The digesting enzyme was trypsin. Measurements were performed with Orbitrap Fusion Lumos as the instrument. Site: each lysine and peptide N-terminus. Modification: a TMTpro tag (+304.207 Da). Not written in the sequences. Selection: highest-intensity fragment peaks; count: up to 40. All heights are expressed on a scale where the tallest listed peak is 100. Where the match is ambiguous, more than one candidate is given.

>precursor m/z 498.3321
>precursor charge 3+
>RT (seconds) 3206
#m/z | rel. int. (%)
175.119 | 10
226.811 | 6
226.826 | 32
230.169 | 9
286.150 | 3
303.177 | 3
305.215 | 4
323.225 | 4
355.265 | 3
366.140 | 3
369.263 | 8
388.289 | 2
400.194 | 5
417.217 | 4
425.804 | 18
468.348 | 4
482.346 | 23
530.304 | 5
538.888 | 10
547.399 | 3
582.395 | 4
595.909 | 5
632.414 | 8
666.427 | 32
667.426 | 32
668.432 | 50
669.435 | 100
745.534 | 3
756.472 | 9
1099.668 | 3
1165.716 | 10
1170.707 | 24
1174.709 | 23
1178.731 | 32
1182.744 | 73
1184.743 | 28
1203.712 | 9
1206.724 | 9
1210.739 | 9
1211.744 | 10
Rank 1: KLLLNQR (confidence 99%)
Monoisotopic mass: 1491.9746 Da
Error: -0.1 ppm
Matched intensity: 17%
Cleavages seen: 6 of 6
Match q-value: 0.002
Neutral mass: 1491.974 Da
Residues the ladder does not order: none
What each peak is: y1 at 175.119, y2-17 at 286.150, y2 at 303.177, tag ion at 305.215, b1^2 at 369.263, y3-17 at 400.194, y3 at 417.217, b2^2 at 425.804, b3^2 at 482.346, y4 at 530.304, b4^2 at 538.888, b5^2 at 595.909, y6 at 756.472